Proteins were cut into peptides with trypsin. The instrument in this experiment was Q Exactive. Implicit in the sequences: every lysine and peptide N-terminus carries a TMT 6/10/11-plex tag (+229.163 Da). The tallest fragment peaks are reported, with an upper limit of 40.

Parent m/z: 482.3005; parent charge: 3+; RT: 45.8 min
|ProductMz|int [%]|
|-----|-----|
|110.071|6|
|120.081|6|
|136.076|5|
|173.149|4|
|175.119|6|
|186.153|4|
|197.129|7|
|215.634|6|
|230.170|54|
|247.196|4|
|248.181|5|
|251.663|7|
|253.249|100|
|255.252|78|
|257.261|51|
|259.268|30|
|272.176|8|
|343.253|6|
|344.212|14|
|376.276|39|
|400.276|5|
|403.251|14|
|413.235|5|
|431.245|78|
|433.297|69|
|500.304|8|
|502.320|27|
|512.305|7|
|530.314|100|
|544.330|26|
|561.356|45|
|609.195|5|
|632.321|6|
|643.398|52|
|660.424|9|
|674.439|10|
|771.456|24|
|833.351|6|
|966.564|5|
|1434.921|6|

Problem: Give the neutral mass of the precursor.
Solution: 1443.880 Da. Working: subtract the proton mass 1.00728 from the m/z, then multiply by 3.

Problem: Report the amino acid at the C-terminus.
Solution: K = lysine.

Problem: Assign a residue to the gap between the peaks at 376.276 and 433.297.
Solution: The match is glycine (G): gap 57.021, residue mass 57.021.

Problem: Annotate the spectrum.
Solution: 376.28 is y_1; 433.30 is y_2; 561.36 is y_3; 674.44 is y_4; 344.21 is b_1; 431.25 is b_2; 530.31 is b_3; 643.40 is b_4; 771.46 is b_5; 544.33 is y_3-NH3; 413.24 is b_2-H2O; 512.31 is b_3-H2O; 403.25 is a_2; 502.32 is a_3; 230.17 is whole tag

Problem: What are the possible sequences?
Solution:
  NSVLQIQGK: almost certain, 99%